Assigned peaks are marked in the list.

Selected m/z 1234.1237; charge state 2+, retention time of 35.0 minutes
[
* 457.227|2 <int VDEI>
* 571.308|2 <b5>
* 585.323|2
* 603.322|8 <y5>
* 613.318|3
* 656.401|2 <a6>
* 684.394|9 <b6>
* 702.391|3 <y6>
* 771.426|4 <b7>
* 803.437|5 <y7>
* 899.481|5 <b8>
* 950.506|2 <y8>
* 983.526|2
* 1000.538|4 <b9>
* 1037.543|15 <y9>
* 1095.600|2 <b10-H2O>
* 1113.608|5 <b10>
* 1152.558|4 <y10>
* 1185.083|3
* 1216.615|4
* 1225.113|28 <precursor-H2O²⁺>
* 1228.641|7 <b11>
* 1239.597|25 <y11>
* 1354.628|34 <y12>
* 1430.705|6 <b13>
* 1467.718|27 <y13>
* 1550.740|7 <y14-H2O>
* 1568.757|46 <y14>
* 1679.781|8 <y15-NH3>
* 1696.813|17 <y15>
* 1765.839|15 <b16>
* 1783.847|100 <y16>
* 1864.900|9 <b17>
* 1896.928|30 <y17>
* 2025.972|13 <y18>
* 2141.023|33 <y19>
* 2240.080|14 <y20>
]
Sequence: VKVDEISQTIDSDSFTVQNSVR
Probability: 99%
Modified residues: none | Formula: C104H171N29O40 | Precursor error: +3.7 ppm | Matched intensity: 98% | Residues the ladder does not order: V1-K2, Q18-R22

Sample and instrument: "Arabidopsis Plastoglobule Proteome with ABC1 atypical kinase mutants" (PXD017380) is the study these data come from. The sample under study is from Arabidopsis thaliana. Experimental condition: strain: Col-0; time: 2.5 weeks growth; medium: soil, 16 hour photoperiod. Protease: trypsin. What were the spectra measured on? Q Exactive.